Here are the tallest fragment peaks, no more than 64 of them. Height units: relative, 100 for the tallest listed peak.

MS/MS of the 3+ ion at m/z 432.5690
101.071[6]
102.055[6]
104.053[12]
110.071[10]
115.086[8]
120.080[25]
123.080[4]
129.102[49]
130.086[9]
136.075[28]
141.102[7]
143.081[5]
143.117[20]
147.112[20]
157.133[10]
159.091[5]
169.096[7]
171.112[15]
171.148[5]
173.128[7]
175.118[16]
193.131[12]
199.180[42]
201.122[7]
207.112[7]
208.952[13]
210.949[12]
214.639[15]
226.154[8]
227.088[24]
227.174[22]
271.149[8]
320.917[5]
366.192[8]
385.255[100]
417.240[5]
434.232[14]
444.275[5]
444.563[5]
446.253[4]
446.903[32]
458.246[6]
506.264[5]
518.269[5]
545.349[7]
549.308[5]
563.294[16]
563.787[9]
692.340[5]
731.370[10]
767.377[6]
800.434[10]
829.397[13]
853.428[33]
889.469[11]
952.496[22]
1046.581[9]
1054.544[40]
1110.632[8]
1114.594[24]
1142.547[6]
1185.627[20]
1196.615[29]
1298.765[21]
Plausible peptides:
1. VAAPKHWMLDK [0.99]
Modifications: none
Bonds covered: 7 of 10
Neutral mass: 1294.685 Da
Residues whose order the peaks leave open: P4-K5, M8-D10
Assignments: Imm-M = 104.05 | Imm-H = 110.07 | y1-H2O = 129.10 | y1-NH3 = 130.09 | a2 = 143.12 | y1 = 147.11 | Imm-W = 159.09 | b2 = 171.11 | y4 = 506.26 | y9++ = 563.29 | y5 = 692.34 | y6 = 829.40 | y8 = 1054.54 | y10 = 1196.62

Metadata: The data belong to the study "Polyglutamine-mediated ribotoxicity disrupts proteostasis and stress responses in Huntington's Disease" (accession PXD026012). The study covers Homo sapiens and Mus musculus. Recorded for this sample: method: HCD, Orbitrap MS/MS peak list (MaxQuant). Proteolytic enzyme: trypsin. The peak lists were processed by MaxQuant, which moves fragments of known charge to their 1+ m/z.